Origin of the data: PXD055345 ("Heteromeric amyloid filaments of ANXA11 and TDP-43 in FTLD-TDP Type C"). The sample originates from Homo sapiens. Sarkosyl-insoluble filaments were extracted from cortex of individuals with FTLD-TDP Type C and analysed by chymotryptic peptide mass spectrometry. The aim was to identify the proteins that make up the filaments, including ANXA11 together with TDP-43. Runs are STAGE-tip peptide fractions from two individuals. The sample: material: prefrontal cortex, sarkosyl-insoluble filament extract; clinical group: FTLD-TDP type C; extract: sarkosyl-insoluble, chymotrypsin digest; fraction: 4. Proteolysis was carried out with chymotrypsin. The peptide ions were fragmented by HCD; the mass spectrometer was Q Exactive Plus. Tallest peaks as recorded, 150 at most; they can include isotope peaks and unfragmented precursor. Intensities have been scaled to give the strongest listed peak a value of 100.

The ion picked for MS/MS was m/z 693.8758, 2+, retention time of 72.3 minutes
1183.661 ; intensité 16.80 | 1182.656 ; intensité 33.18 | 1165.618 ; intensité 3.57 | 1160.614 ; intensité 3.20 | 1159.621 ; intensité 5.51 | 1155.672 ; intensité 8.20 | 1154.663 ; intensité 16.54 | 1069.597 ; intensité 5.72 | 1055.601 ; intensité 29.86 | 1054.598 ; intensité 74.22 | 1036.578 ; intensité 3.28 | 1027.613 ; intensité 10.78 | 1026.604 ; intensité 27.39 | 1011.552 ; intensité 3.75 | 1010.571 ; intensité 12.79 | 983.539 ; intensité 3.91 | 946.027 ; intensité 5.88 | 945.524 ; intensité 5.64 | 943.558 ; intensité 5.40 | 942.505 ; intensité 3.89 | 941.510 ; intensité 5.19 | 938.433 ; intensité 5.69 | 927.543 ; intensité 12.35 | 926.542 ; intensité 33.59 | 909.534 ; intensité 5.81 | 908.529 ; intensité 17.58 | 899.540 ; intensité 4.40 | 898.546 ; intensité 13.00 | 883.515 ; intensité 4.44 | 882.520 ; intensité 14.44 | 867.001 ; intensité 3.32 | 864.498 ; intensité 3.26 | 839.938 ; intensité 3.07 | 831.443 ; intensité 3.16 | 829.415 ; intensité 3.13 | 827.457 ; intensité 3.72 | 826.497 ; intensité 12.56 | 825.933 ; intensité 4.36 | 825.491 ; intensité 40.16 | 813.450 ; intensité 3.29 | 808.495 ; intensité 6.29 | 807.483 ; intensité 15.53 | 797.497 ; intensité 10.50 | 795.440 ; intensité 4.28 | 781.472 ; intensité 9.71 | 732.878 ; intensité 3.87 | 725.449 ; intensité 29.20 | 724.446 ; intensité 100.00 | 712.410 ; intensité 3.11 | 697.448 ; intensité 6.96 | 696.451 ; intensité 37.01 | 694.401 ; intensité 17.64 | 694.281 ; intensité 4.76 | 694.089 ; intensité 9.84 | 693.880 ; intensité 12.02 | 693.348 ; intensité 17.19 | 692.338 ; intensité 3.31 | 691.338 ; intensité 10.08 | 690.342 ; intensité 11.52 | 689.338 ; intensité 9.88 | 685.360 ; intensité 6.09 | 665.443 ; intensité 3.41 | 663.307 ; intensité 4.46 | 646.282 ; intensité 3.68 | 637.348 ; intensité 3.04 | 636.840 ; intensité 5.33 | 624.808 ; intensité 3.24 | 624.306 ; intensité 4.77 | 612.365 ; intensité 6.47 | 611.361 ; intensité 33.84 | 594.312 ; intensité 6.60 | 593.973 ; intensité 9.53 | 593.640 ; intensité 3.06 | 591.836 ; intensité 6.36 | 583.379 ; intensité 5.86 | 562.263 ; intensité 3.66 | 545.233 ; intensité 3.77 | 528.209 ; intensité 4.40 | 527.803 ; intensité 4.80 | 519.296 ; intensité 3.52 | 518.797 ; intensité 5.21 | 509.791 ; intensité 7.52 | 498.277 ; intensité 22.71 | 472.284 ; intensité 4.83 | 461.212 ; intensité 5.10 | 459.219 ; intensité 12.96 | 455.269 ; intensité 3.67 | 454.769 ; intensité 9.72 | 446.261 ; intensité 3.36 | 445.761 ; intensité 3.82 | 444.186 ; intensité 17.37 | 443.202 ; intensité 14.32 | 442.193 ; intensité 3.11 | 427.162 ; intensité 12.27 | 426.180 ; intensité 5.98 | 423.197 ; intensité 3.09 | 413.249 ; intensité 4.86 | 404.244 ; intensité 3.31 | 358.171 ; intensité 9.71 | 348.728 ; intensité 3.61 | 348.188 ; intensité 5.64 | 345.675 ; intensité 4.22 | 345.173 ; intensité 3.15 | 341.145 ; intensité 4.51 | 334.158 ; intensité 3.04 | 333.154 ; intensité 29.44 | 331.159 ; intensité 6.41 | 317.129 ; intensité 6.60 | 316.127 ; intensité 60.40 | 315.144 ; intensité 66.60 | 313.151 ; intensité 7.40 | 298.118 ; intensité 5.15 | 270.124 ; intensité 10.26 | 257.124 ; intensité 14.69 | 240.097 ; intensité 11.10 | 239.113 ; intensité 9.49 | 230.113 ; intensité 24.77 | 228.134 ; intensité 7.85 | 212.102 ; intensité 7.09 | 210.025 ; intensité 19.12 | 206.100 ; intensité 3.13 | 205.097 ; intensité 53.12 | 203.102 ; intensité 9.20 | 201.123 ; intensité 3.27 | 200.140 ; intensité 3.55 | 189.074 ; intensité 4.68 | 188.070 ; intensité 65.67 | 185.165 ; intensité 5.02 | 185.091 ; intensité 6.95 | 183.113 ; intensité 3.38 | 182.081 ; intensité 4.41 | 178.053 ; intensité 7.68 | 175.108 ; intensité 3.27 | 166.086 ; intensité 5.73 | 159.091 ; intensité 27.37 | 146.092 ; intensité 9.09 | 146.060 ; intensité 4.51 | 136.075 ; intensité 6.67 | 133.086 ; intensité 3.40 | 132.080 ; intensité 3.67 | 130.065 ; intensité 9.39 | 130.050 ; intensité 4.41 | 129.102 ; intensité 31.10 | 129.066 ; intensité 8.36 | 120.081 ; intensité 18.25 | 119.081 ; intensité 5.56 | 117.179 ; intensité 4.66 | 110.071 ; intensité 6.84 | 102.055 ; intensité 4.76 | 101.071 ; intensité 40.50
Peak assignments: 724.45 = b6 | 1054.60 = b9 | 315.14 = y2-H2O | 316.13 = y2-NH3 | 205.10 = y1 | 101.07 = immonium Q | 825.49 = b7 | 696.45 = a6 | 611.36 = b5 | 926.54 = b8 | 1182.66 = b10 | 1055.60 = b9+i | 333.15 = y2 | 725.45 = b6+i | 1026.60 = a9 | 159.09 = immonium W | 230.11 = internal TQ | 498.28 = b4 | 908.53 = b8-H2O | 444.19 = y3-NH3 | 1183.66 = b10+i | 1154.66 = a10 | 807.48 = b7-H2O | 257.12 = internal QQ | 443.20 = y3-H2O | 898.55 = a8 | 459.22 = internal TTQQ | 826.50 = b7+i | 927.54 = b8+i | 693.88 = precursor²⁺ | 1027.61 = a9+i | 797.50 = a7 | 454.77 = b8-H2O²⁺ | 358.17 = internal TQQ | 203.10 = internal TT | 1155.67 = a10+i | 228.13 = b2 | 313.15 = internal TTQ-H2O | 212.10 = internal TQ-H2O | 697.45 = a6+i | 185.09 = internal TT-H2O | 317.13 = y2-NH3+i | 612.37 = b5+i | 331.16 = internal TTQ | 591.84 = b10²⁺ | 685.36 = precursor-NH3²⁺ | 909.53 = b8-H2O+i | 1159.62 = y9 | 518.80 = b9-H2O²⁺ | 461.21 = y3 | 413.25 = b7²⁺ | 527.80 = b9²⁺ | 663.31 = y5 | 545.23 = y4-NH3 | 646.28 = y5-NH3 | 455.27 = b8-H2O²⁺+i | 562.26 = y4 | 200.14 = a2 | 519.30 = b9-H2O²⁺+i | 404.24 = b7-H2O²⁺ | 1036.58 = b9-H2O | 175.11 = internal TT-CO | 1160.61 = y9+i | 206.10 = y1+i | 334.16 = y2+i
Assignment: INNRLITTQQW [firm, 99%]
Formula: C61H99N19O18; Calculated monoisotopic mass: 1385.7415 Da; Mass error: -3.2 ppm; Cleavages seen: 8 of 10; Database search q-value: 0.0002; Protein match: ATP synthase F(0) complex subunit a (MT-ATP6, P00846); Location: 38-48; Taxon: Homo sapiens; Observed mass: 1385.737 Da; Order taken from the database: I1-N2, N3-R4